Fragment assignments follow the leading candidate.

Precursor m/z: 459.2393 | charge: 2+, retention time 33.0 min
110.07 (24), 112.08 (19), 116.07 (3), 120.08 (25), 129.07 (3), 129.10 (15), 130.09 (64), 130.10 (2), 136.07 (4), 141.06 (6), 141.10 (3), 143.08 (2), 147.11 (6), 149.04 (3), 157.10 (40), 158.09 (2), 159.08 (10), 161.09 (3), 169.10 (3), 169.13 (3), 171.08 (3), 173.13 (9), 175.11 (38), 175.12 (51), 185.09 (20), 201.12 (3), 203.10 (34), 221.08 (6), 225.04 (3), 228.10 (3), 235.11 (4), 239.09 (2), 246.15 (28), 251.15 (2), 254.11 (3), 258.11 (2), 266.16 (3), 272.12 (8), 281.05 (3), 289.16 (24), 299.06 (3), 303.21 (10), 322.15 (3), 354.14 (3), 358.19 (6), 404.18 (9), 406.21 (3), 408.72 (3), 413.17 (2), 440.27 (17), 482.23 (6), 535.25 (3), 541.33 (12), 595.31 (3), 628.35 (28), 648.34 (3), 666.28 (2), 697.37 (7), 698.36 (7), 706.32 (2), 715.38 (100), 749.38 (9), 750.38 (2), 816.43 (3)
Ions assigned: y1+ +R (175.12); y2+ +K (303.21); y3+ +H (440.27); y5+ +ST (628.35); y6+ +S (715.38); y6++ (358.19); y7+ +T (816.43); y7++ (408.72); b2+ +TT (203.10); y1-NH3+ (158.09); y6-H2O+ (697.37); y6-NH3+ (698.36); b2-H2O+ (185.09); b3-H2O+ (272.12); a2+ (175.11); internal HK (266.16); internal SSTH (413.17); imm. H (110.07)
Proposed sequence: TTSSTHKR
Confidence: very strong
Precursor error: -9.4 ppm; Intensity explained: 50%; Bond coverage: 6 of 7; Precursor neutral mass: 916.464 Da

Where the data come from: The sample was sourced from Homo sapiens. The data were collected using HCD fragmentation.